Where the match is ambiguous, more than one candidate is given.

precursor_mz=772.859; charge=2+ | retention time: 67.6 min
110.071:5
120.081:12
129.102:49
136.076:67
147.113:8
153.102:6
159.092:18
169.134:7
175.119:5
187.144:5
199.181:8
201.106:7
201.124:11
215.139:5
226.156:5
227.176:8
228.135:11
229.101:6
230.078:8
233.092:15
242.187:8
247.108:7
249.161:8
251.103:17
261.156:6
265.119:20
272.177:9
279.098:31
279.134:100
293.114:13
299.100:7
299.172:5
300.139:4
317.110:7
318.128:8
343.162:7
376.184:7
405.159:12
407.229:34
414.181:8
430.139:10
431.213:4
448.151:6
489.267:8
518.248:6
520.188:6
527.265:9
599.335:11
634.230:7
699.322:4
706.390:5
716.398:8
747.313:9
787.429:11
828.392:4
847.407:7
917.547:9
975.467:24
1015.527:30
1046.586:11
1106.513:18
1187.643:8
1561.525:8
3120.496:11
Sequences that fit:
  YDINDSMWLKPY (medium, 70%)
Labelled peaks:
imm. Y 136.076
imm. W 159.092
a2+ 251.103
b2+ 279.098
y2+ 279.134
NDS-H2O internal 299.100
NDS internal 317.110
DIN internal 343.162
SMW internal 405.159
y3+ 407.229
MWL internal 431.213
NDSM internal 448.151
DSMW internal 520.188
y5+ 706.390

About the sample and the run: Sample details: organism: Treponema phagedenis; material: cell pellet. Digest: trypsin. The data come from Q Exactive.